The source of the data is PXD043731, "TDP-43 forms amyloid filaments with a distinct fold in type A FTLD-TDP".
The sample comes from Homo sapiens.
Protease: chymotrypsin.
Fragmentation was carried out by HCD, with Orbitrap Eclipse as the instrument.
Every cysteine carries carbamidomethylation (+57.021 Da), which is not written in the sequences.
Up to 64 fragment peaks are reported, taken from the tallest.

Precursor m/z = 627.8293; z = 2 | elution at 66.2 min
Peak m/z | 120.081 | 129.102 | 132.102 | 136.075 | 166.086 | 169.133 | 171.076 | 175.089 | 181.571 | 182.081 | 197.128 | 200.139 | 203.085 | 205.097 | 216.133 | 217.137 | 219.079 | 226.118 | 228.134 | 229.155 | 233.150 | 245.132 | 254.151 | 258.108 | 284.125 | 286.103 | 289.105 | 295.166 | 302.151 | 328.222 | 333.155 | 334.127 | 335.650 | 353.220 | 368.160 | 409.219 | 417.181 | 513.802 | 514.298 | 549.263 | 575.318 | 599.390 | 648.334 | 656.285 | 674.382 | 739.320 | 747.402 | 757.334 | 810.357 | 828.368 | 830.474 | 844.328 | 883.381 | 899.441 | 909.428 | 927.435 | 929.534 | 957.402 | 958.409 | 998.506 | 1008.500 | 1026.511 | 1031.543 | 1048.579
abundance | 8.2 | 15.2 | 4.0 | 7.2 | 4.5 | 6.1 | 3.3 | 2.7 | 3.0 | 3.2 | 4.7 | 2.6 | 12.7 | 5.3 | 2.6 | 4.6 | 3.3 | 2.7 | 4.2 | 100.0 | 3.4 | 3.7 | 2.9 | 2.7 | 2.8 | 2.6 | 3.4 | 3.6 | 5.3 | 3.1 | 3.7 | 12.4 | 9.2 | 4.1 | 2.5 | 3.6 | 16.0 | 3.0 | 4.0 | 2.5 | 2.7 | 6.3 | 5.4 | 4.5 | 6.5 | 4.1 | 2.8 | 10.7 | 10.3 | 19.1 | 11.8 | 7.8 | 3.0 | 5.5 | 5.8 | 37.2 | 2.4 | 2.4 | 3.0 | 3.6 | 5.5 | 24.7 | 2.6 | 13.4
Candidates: {"SCGLTHTAVVPL": "99%"}
Monoisotopic mass: 1253.6438 Da | Share of listed intensity explained: 51% | Bond coverage: 6 of 11 | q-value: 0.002 | From protein: Isoform B of Solute carrier family 25 member 3 (SLC25A3, Q00325-2) | Protein positions: 74-85 | Species: Homo sapiens | Order not fixed by the main ion series: S1-H6
Annotation:
132.102: y1
169.133: VP-CO internal
197.128: VP internal
229.155: y2
328.222: y3
409.219: GLTH internal
575.318: y11-H2O^2
656.285: b6
739.320: b7-H2O
757.334: b7
810.357: b8-H2O
828.368: b8
899.441: a9
909.428: b9-H2O
927.435: b9
998.506: a10
1008.500: b10-H2O
1026.511: b10